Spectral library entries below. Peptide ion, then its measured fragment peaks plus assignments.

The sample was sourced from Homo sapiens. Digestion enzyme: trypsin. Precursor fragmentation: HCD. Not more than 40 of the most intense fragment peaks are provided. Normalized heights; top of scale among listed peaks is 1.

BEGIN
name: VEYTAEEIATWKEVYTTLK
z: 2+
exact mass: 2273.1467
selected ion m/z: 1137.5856
129.103	0.28 [y1-18]
136.076	0.71 [imm(Y)]
147.114	0.25 [y1]
173.094	0.25 [int(TA)]
201.089	0.25 [int(AE)]
201.125	0.47 [a2]
229.120	1.00 [b2]
247.109	0.43 [int(YT-18)]
259.094	0.23 [int(EE)]
260.199	0.20 [y2]
265.120	0.38 [int(YT)]
275.105	0.27
318.147	0.28
330.129	0.29 [int(AEE)]
358.138	0.32
361.247	0.23 [y3]
376.151	0.34
392.183	0.29 [b3]
429.183	0.19
431.180	0.20 [int(TAEE)]
447.186	0.27
462.295	0.34 [y4]
465.198	0.26 [int(EYTA)]
546.262	0.21 [b5-18]
576.239	0.20
594.244	0.20
625.360	0.51 [y5]
693.309	0.20 [b6]
724.428	0.33 [y6]
804.343	0.23 [b7-18]
822.362	0.35 [b7]
835.454	0.19 [y7-18]
853.474	0.40 [y7]
981.567	0.55 [y8]
1167.651	0.46 [y9]
1268.695	0.66 [y10]
1339.735	0.85 [y11]
1452.817	0.29 [y12]
1581.870	0.22 [y13]
1710.912	0.20 [y14]
END
Est. probability: 0.99

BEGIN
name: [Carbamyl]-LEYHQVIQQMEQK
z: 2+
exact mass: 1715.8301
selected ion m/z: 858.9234
101.071	0.23 [imm(Q)]
104.053	0.11 [imm(M)]
110.072	1.00 [imm(H)]
129.066	0.11
129.103	0.83 [a1]
130.087	0.20 [y1-17]
136.076	0.23 [imm(Y)]
147.113	0.33 [y1]
157.097	0.43 [b1]
240.098	0.13
240.135	0.14
243.135	0.13
257.125	0.16 [int(QQ)]
257.161	0.31 [y2-18]
258.145	0.47 [a2]
266.125	0.27 [int(HQ)]
273.135	0.19 [int(YH-28)]
275.172	0.22 [y2]
286.140	0.31 [b2]
301.130	0.20 [int(YH)]
355.144	0.13
357.250	0.14
365.194	0.11 [int(HQV)]
369.178	0.11
386.204	0.26 [y3-18]
429.189	0.14 [int(YHQ)]
474.218	0.17
502.213	0.13
535.256	0.16 [y4]
586.263	0.23 [b4]
603.290	0.12
671.316	0.17
714.323	0.38 [b5]
770.386	0.18
774.347	0.12 [y6-17]
791.373	0.13 [y6]
813.391	0.33 [b6]
904.459	0.15 [y7]
926.477	0.18 [b7]
1003.527	0.15 [y8]
END
Est. probability: 0.99

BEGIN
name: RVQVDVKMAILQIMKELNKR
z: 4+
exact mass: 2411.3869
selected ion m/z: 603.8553
129.103	0.66
175.119	0.12 [y1]
203.085	0.06 [int(MA)]
228.171	0.05 [int(VK)]
242.150	0.06 [int(LQ)]
316.169	0.06 [int(MAI)]
384.235	0.06 [b3]
394.243	0.05 [y6(2+)]
469.764	0.06 [b8-18(2+)]
478.774	0.05 [b8(2+)]
483.305	0.06 [b4]
514.289	0.05 [b9(2+)]
526.350	0.06
530.343	0.11 [y4]
571.335	0.06 [y9-18(2+)]
571.828	0.05
572.670	0.05 [y14(3+)]
573.006	0.07 [y14(3+) iso1]
580.334	0.04 [y9(2+)]
581.305	0.05 [b5-17]
598.332	1.00 [b5]
605.696	0.13 [y15(3+)]
606.030	0.19 [y15(3+) iso1]
636.874	0.09 [y10(2+)]
659.384	0.18 [y5]
693.424	0.07 [y11(2+)]
693.918	0.07
697.400	0.33 [b6]
714.421	0.07
728.936	0.18 [y12(2+)]
729.439	0.21 [y12(2+) iso1]
787.478	0.18 [y6]
794.458	0.38 [y13(2+)]
794.959	0.48 [y13(2+) iso1]
825.494	0.09 [b7]
858.511	0.05 [y14(2+)]
918.520	0.18 [y7]
1031.605	0.10 [y8]
1159.661	0.04 [y9]
1160.686	0.04
END
Est. probability: 0.99

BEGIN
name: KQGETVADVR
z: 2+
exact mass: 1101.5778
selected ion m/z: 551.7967
84.045	0.12 [imm(E-18)]
84.082	0.70 [imm(K-17)]
101.072	0.17 [imm(Q)]
101.108	0.10 [a1]
129.103	0.86
147.113	0.23
149.045	0.09
167.056	0.18
169.061	0.08
175.119	0.18 [y1]
186.088	0.08
221.085	0.22
225.043	0.23
226.043	0.11
239.095	0.76
239.151	0.09 [b2-18]
240.134	0.15 [b2-17]
241.091	0.10
248.161	0.15
257.161	0.11 [b2]
274.188	1.00 [y2]
295.104	0.16
297.124	0.12
299.062	0.19
355.070	0.08
369.124	0.08
370.123	0.17
371.120	0.08
418.266	0.07
519.250	0.07
520.213	0.10
528.721	0.11
529.216	0.18
543.281	0.08 [parent-17(2+)]
660.360	0.08 [y6]
661.353	0.16
790.389	0.09
829.406	0.21 [b8]
846.430	0.33 [y8]
974.489	0.16 [y9]
END
Est. probability: 0.99